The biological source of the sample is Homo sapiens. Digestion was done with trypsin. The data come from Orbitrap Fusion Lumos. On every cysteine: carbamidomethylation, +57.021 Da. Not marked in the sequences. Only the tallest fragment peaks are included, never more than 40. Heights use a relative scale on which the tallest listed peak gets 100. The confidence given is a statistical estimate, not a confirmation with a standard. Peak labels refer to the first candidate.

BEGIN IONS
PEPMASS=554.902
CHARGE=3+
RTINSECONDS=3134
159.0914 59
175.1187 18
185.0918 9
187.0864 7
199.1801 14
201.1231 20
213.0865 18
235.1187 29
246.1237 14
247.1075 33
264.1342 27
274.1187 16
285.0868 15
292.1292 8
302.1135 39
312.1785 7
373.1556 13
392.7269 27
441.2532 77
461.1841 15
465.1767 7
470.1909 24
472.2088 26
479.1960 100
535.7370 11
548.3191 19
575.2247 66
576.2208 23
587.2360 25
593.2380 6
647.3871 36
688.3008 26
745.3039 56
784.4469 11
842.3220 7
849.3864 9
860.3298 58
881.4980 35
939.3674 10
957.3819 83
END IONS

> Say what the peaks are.
y1 175.1187; y2 312.1785; y3 472.2088; y4 587.2360; y6 745.3039; y6^2 373.1556; y7 860.3298; y8 957.3819; y8^2 479.1960; y9^2 535.7370; b2 292.1292; b4 593.2380; y7-H2O 842.3220; y8-H2O 939.3674; y8-H2O^2 470.1909; b2-H2O 274.1187; b3-NH3 461.1841; b4-H2O 575.2247; a2 264.1342; int(PD-CO) 185.0918; int(PD) 213.0865; int(WD) 302.1135; int(YWD) 465.1767; imm. W 159.0914

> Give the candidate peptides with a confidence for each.
* QYWDIPDGTDCHR	0.99

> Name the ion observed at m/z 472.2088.
The ion observed at m/z 472.2088 is y3. It represents the last 3 residues (CHR), charge 1+.

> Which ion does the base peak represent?
Peak m/z 479.1960 -> y8^2: the last 8 residues (PDGTDCHR), charge 2+.

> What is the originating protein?
NADH dehydrogenase [ubiquinone] 1 alpha subcomplex subunit 11 (NDUFA11, Q86Y39), residues 8 to 20.

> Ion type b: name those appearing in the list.
b2 and b4.